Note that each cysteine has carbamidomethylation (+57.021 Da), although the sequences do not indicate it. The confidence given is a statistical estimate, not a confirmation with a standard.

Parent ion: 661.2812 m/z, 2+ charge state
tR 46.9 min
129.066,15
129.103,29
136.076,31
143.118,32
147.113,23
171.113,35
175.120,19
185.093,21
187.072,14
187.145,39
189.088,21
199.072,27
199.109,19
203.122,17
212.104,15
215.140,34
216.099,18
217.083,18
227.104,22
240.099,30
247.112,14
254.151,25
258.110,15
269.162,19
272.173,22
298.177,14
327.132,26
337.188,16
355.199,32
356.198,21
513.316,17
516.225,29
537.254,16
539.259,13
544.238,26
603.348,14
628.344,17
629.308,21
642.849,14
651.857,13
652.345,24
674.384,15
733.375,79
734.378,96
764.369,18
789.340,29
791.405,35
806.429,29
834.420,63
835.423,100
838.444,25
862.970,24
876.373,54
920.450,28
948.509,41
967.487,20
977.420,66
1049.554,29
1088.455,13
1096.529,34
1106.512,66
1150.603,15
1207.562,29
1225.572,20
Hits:
1) DTQTSCLCSHL	99%
Formula: C51H84N16O21S2 | Theoretical neutral mass: 1320.5438 Da | Error: +3.0 ppm | Explained intensity: 20% | Bond coverage: 8 of 10 | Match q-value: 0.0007 | Protein's organism: Cricetulus griseus | Peptide ends: one end was not made by the enzyme | Order not fixed by the main ion series: D1-T2, H10-L11
Labelled peaks:
- a2, 189.088
- b2-H2O, 199.072
- b2, 217.083
- y2, 269.162
- b3-H2O, 327.132
- y3, 356.198
- y4, 516.225
- y9-H2O^2, 544.238
- y5, 629.308
- y6, 789.340
- y7, 876.373
- y8, 977.420
- y9-NH3, 1088.455

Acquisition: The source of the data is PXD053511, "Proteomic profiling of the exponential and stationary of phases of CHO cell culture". organism=Cricetulus griseus. Experimental condition: strain: CHO-K1GS (non-antibody producing); material: cell pellet; medium: CD FortiCHO with 4 mM L-glutamine; treatment: cycloheximide before harvest; dose: 100 µg/ml for 5 min; time: 96 h (exponential phase). Proteins were subjected to digestion with trypsin. Recorded with HCD fragmentation (instrument: Orbitrap Eclipse).